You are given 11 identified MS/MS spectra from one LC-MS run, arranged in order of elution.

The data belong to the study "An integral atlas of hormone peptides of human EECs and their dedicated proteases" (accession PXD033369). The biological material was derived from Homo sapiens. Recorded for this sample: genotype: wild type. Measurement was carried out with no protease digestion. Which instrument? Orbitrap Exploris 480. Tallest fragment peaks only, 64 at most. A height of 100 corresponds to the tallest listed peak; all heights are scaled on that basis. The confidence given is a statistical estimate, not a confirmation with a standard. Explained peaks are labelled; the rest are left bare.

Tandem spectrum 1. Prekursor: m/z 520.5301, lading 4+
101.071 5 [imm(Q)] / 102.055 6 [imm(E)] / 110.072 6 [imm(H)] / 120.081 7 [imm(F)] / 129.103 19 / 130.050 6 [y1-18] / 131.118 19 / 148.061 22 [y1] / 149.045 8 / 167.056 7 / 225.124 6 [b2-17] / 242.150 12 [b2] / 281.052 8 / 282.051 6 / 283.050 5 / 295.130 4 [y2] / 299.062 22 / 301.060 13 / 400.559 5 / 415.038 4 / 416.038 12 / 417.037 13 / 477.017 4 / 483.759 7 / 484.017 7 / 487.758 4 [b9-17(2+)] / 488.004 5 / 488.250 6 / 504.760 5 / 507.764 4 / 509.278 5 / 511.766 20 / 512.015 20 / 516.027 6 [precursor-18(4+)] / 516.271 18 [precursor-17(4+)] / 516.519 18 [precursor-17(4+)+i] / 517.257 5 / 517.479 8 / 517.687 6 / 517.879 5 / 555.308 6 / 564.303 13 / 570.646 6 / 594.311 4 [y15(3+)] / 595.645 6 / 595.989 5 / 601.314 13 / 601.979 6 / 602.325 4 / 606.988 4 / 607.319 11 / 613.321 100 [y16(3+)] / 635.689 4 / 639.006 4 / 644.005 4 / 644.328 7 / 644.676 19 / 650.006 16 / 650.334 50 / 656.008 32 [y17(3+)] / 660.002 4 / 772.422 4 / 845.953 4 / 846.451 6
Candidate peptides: {"LQGAKERAHQQKKHSGFE": "probable"}

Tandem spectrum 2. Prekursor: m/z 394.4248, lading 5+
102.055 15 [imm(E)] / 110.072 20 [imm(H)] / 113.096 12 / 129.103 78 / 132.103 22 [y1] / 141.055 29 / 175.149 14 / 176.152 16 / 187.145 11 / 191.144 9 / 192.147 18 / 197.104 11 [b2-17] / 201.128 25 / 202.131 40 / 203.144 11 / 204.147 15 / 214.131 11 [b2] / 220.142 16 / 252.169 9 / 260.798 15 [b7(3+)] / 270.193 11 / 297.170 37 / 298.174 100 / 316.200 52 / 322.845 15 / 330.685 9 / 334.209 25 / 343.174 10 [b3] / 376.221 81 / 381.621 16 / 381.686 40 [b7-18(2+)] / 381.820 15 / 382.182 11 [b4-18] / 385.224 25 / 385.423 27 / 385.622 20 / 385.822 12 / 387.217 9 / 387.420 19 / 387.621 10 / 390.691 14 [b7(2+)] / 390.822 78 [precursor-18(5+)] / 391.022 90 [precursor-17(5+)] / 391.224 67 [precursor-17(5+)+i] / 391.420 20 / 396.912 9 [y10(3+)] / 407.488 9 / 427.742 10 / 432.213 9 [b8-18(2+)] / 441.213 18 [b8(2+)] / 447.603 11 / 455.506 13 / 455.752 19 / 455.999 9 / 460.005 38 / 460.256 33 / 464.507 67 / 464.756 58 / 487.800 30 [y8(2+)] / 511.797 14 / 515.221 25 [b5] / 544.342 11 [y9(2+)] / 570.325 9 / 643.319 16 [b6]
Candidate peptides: {"GREGDKHTLSKKELKEL": "confident"}

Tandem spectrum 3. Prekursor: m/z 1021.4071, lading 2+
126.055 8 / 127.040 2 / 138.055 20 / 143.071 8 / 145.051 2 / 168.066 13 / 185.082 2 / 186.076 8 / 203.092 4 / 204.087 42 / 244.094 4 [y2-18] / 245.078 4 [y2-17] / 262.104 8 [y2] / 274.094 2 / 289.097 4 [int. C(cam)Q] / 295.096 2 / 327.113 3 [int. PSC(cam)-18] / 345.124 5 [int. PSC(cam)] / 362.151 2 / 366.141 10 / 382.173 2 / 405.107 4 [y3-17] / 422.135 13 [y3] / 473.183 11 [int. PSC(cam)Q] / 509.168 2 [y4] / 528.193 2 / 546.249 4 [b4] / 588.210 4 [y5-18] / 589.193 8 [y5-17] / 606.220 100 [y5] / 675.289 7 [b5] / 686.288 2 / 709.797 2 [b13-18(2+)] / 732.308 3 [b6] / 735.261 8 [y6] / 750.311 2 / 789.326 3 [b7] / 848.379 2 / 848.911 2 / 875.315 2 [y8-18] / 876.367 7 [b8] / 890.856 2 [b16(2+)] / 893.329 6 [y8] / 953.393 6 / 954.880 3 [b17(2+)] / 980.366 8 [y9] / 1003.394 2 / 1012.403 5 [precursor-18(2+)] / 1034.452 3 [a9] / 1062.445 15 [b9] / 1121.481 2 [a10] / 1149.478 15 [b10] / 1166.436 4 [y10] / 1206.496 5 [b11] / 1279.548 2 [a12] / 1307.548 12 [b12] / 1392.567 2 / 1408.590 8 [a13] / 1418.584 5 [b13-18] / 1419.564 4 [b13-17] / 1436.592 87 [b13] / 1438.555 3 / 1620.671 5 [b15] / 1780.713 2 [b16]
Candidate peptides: {"RTC(cam)QEGGSWSGTEPSC(cam)QD": "confident"}

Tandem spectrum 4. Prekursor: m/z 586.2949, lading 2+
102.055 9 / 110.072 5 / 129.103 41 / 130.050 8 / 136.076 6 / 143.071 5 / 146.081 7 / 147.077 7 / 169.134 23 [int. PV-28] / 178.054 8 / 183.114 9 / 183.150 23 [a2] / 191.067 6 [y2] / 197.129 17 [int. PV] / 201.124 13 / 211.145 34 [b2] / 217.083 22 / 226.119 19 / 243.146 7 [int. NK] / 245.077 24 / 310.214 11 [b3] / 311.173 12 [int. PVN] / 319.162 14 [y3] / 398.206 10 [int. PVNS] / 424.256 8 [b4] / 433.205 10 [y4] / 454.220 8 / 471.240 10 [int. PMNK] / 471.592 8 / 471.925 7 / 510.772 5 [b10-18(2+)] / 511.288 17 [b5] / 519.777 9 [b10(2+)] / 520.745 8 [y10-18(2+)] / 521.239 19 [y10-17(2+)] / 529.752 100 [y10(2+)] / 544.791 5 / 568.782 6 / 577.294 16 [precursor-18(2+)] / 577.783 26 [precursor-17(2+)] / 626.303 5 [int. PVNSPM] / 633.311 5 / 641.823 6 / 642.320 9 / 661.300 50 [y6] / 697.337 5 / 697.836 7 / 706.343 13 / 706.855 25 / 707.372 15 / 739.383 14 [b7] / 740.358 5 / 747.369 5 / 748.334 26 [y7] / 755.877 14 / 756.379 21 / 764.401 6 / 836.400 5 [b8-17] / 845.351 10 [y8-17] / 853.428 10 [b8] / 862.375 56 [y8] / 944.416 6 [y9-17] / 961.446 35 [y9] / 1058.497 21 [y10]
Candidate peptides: {"LPVNSPMNKGD": "confident"}

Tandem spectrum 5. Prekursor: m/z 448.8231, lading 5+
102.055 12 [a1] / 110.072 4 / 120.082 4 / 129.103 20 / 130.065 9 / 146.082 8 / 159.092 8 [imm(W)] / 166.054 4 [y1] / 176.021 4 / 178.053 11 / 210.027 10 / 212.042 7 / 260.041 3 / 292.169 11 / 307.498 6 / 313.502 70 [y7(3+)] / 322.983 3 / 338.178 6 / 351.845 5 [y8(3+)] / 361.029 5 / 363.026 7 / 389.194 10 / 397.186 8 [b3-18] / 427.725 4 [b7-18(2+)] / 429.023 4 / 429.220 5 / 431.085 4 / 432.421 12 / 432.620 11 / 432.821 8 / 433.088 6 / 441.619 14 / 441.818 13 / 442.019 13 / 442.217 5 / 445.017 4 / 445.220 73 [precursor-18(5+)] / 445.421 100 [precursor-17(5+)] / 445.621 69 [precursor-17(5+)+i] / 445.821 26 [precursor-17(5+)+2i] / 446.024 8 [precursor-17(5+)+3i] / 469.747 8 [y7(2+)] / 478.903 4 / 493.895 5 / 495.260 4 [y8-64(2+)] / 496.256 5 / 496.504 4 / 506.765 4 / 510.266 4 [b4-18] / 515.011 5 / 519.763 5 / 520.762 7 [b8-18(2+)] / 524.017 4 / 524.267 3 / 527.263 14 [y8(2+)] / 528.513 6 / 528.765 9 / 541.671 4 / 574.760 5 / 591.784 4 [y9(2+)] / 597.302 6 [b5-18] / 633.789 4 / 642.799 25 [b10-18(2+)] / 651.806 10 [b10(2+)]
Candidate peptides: {"EERLSKEWEDSKRWSKM(ox)": "probable"}

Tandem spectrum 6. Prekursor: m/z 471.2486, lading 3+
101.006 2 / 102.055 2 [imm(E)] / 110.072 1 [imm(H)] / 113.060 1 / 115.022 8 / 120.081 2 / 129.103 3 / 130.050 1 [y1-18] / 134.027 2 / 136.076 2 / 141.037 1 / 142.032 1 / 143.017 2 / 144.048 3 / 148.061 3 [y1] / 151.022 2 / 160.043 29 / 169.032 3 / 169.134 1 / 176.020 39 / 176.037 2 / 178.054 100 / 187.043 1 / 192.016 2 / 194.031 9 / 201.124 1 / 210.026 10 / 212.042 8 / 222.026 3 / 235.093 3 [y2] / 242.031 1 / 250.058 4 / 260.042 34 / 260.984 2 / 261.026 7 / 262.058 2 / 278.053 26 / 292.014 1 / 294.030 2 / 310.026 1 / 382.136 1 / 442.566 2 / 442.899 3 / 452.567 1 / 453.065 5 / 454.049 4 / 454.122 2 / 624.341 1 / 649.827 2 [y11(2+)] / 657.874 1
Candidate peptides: {"LC(cam)VLHEKTPVSE": "probable"}

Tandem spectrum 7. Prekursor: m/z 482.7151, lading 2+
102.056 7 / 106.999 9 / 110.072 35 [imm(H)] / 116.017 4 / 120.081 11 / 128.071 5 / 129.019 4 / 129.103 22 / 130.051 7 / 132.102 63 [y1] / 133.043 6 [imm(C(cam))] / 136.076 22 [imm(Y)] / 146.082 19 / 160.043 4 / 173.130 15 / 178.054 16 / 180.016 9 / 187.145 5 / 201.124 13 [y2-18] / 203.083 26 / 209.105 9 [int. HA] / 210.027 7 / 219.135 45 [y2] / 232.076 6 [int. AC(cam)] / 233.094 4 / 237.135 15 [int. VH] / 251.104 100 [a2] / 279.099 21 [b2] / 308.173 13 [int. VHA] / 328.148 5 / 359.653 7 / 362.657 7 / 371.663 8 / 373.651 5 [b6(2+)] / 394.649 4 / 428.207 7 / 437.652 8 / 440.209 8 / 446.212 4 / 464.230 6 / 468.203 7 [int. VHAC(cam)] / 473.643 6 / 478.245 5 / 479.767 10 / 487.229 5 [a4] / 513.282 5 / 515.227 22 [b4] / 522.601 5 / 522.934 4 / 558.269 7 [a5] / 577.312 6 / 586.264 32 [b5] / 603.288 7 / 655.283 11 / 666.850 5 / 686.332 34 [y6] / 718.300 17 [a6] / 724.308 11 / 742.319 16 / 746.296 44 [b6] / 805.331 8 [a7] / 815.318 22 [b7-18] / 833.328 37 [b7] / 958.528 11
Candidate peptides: {"DYVHAC(cam)SL": "confident"}

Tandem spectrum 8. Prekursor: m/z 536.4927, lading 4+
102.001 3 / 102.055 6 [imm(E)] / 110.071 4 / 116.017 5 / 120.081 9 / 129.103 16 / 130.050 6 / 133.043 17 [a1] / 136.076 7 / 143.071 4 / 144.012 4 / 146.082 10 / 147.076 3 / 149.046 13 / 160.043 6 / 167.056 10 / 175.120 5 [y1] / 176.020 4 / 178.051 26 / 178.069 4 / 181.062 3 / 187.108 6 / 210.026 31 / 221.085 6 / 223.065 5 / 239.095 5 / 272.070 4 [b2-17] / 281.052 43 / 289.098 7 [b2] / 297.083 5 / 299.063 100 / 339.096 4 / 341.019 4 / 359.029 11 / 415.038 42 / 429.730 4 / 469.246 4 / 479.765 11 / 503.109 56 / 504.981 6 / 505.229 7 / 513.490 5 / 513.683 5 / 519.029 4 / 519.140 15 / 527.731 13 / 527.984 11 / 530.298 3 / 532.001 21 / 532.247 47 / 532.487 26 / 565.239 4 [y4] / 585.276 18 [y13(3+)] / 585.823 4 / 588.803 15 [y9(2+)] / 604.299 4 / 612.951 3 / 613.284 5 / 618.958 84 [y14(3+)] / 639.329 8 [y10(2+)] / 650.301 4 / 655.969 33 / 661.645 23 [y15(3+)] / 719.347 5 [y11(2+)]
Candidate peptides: {"C(cam)QTC(cam)RC(cam)TLGRWVC(cam)TER": "confident"}

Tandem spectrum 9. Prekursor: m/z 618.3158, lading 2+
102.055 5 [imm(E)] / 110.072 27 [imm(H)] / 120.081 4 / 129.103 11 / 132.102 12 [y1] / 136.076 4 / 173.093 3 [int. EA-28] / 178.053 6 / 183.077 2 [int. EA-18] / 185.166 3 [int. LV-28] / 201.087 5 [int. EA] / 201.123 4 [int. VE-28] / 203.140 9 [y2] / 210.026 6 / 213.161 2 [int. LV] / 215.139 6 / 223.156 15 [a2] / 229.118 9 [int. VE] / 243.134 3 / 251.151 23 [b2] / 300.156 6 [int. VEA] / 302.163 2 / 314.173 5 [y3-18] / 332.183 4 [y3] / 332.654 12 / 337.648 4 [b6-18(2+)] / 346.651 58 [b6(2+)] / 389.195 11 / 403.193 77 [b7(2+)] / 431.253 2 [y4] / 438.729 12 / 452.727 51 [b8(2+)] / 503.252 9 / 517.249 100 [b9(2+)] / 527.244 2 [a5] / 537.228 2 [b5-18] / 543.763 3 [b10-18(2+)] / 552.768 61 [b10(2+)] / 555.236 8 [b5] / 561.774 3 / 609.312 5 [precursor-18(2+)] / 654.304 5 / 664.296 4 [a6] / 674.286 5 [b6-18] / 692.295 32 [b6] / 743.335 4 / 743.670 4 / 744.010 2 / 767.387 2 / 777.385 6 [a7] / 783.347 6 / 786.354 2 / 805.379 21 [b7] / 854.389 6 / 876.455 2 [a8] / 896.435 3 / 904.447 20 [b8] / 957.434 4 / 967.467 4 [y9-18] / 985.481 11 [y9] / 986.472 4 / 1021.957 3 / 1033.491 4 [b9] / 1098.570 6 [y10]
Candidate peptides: {"HLC(cam)GSHLVEAL": "confident"}

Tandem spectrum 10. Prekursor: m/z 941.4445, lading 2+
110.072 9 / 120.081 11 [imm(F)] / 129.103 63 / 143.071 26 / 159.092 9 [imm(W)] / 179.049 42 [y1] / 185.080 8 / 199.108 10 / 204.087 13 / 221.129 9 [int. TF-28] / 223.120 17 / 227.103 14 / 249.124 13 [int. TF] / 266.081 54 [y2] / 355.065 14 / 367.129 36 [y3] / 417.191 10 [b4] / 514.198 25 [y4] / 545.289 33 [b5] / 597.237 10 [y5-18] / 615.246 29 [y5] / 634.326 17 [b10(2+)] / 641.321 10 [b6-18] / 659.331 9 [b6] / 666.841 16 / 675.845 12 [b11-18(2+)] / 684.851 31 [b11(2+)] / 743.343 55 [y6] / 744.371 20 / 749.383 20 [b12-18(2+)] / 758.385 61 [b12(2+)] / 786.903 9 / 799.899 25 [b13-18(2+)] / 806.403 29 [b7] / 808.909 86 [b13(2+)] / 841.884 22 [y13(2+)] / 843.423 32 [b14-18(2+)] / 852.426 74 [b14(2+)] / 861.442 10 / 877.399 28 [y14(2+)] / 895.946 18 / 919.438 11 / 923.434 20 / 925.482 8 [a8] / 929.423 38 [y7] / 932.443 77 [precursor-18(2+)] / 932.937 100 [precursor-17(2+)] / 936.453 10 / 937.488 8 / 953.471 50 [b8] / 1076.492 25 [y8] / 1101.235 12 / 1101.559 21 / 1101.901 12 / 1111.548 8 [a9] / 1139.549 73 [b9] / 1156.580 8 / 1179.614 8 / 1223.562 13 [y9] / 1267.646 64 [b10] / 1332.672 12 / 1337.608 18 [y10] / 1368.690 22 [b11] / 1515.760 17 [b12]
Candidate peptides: {"KAGC(cam)KNFFWKTFTSC(cam)": "confident"}

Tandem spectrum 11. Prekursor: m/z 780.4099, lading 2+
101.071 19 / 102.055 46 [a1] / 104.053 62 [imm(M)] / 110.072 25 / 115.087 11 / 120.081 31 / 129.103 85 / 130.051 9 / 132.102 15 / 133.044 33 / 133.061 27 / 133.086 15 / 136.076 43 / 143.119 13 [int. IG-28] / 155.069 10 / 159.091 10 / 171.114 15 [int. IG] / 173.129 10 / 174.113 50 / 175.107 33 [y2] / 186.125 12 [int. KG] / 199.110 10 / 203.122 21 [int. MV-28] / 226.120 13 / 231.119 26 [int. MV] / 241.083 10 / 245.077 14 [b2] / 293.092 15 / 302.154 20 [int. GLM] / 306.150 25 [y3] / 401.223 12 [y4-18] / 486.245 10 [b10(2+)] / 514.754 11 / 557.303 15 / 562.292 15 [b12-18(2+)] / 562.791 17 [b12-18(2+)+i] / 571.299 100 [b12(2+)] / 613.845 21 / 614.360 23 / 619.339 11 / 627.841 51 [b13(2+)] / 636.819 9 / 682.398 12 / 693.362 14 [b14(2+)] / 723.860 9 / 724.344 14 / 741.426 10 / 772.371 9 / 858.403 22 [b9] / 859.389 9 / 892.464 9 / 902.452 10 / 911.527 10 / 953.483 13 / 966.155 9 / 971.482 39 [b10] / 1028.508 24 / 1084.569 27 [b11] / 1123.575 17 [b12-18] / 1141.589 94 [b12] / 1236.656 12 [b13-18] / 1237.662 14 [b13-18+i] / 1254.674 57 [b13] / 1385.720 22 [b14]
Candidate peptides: {"EDVGSNKGAIIGLMVG": "probable"}